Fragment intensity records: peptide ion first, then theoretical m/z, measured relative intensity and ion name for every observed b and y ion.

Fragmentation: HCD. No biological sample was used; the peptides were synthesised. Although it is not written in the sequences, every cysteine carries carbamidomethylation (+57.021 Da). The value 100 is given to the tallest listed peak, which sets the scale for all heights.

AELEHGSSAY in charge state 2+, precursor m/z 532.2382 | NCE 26
182.08	100	y1
201.09	21	b2
253.12	17	y2
314.17	2	b3
340.15	2	y3
406.18	4	b8 2+
432.20	4	y8 2+
441.70	6	b9 2+
496.72	1	y9 2+
580.27	5	b5
621.26	5	y6
637.29	3	b6
724.33	12	b7
750.31	7	y7
811.36	28	b8
863.39	37	y8
882.40	82	b9
992.43	3	y9

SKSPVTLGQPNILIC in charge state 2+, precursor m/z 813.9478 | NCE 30
179.05	100	y1
216.13	20	b2
292.13	82	y2
303.17	10	b3
400.22	5	b4
405.22	15	y3
449.75	2	b9 2+
499.29	12	b5
518.30	2	y4
555.30	16	b11 2+
600.34	9	b6
611.84	33	b12 2+
668.39	17	b13 2+
713.42	22	b7
724.93	6	b14 2+
729.40	30	y6
770.44	4	b8
898.50	41	b9
914.48	4	y8
1109.59	11	b11
1128.61	3	y10
1222.68	29	b12
1335.76	36	b13
1448.85	10	b14

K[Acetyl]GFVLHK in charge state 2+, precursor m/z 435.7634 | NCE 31
147.11	74	y1
228.13	53	b2
284.17	94	y2
362.71	3	b6 2+
375.20	85	b3
397.26	45	y3
474.27	26	b4
496.32	26	y4
587.36	11	b5
643.39	43	y5
700.41	100	y6
724.41	9	b6

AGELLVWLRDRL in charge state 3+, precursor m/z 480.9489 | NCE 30
129.07	21	b2
258.11	24	b3
288.20	11	y2
336.71	3	y5 2+
371.19	3	b4
429.75	22	y6 2+
479.29	64	y7 2+
535.83	94	y8 2+
592.37	87	y9 2+
656.89	59	y10 2+
685.40	100	y11 2+

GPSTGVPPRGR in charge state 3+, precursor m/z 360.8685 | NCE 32
155.08	32	b2
175.12	16	y1
232.14	6	y2
242.11	3	b3
243.15	5	y4 2+
291.68	100	y5 2+
341.21	14	y6 2+
369.72	37	y7 2+
420.25	44	y8 2+
463.76	94	y9 2+
485.29	9	y4
582.35	55	y5
738.44	5	y7

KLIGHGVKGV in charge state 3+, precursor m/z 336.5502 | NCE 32
118.09	35	y1
175.11	39	y2
242.19	3	b2
275.18	10	b5 2+
298.68	77	y6 2+
303.20	100	y3
303.69	3	b6 2+
327.19	77	y7 2+
383.73	39	y8 2+
402.27	13	y4
412.29	10	b4
417.27	6	b8 2+
440.27	13	y9 2+
459.29	58	y5
549.35	13	b5
596.35	13	y6
653.37	45	y7
705.44	3	b7
766.46	6	y8

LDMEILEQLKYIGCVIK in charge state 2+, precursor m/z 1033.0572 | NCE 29
147.11	40	y1
229.12	23	b2
260.20	40	y2
360.16	19	b3
489.20	100	b4
576.32	75	y5
602.29	72	b5
715.37	35	b6
788.96	41	y13 2+
852.46	65	y7
919.00	82	y15 2+
972.47	47	b8
980.56	68	y8
1085.55	26	b9
1093.64	47	y9
1221.70	46	y10
1350.74	82	y11
1376.71	30	b11
1463.83	56	y12
1489.80	26	b12

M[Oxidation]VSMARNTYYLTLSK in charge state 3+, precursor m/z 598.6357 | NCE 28
147.11	9	y1
234.14	11	y2
247.11	11	b2
334.14	3	b3
347.23	4	y3
448.28	6	y4
454.21	3	b8 2+
561.36	10	y5
629.84	2	y10 2+
665.36	6	y11 2+
724.42	14	y6
730.88	13	y12 2+
774.40	100	y13 2+
823.93	13	y14 2+
887.49	5	y7
907.41	2	b8
1070.48	2	b9

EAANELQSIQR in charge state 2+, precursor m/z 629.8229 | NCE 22
175.12	23	y1
201.09	19	b2
272.12	14	b3
303.18	44	y2
386.17	10	b4
416.26	17	y3
494.26	14	y8 2+
503.29	95	y4
515.21	21	b5
529.78	29	y9 2+
628.29	14	b6
631.35	100	y5
744.44	74	y6
756.35	10	b7
843.38	2	b8
873.48	32	y7
956.47	4	b9
987.52	36	y8
1058.56	19	y9
1084.53	4	b10

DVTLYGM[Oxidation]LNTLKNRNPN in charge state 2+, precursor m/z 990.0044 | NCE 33
215.10	40	b2
230.11	30	y2
316.15	100	b3
344.16	4	y3
429.23	29	b4
500.26	20	y4
592.30	11	b5
614.30	43	y5
649.32	8	b6
665.85	4	y11 2+
694.36	13	y12 2+
742.40	36	y6
775.89	20	y13 2+
796.35	7	b7
818.43	5	b14 2+
832.43	9	y14 2+
855.48	16	y7
875.45	14	b15 2+
882.96	16	y15 2+
909.44	2	b8
923.98	5	b16 2+
932.49	6	y16 2+
956.53	23	y8
1070.57	39	y9
1183.65	28	y10
1330.69	5	y11
1387.71	32	y12
1550.77	18	y13
1663.86	2	y14

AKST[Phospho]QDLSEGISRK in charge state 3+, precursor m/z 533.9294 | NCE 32
147.11	13	y1
200.14	17	b2
252.17	5	y4 2+
280.68	18	y5 2+
345.20	8	y6 2+
356.14	5	b6 2+
388.72	12	y7 2+
390.25	35	y3
445.26	7	y8 2+
456.20	3	b8 2+
468.19	4	b4
503.33	17	y4
560.35	100	y5
566.80	7	y10 2+
689.39	52	y6
700.82	5	y12 2+
711.27	58	b6
776.43	68	y7
824.35	14	b7
889.51	9	y8
911.39	7	b8
1004.54	4	y9
1097.45	3	b10

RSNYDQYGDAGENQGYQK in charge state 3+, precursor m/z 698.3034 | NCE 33
147.11	10	y1
244.14	2	b2
275.17	9	y2
318.64	7	b5 2+
358.18	9	b3
382.67	5	b6 2+
438.23	7	y3
492.71	1	b8 2+
495.26	24	y4
497.73	3	y9 2+
521.25	21	b4
550.23	3	b9 2+
623.31	8	y5
636.27	60	b5
737.36	27	y6
764.33	100	b6
866.40	11	y7
923.42	46	y8
927.40	15	b7
984.42	10	b8
994.46	16	y9
1099.44	34	b9
1109.49	9	y10
1166.51	18	y11
1170.48	6	b10
1227.50	5	b11
1329.57	4	y12
1356.55	3	b12

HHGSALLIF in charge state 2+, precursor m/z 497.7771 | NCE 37
166.09	44	y1
275.13	37	b2
279.17	13	y2
302.15	6	b6 2+
332.15	3	b3
358.70	2	b7 2+
419.18	4	b4
490.22	30	b5
603.30	100	b6
716.38	65	b7
829.47	3	b8

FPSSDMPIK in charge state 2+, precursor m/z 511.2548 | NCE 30
147.11	10	y1
245.13	10	b2
260.20	2	y2
357.25	14	y3
437.72	100	y8 2+
488.29	11	y4
534.22	2	b5
603.32	4	y5
665.26	4	b6
690.35	14	y6
777.38	57	y7
874.43	24	y8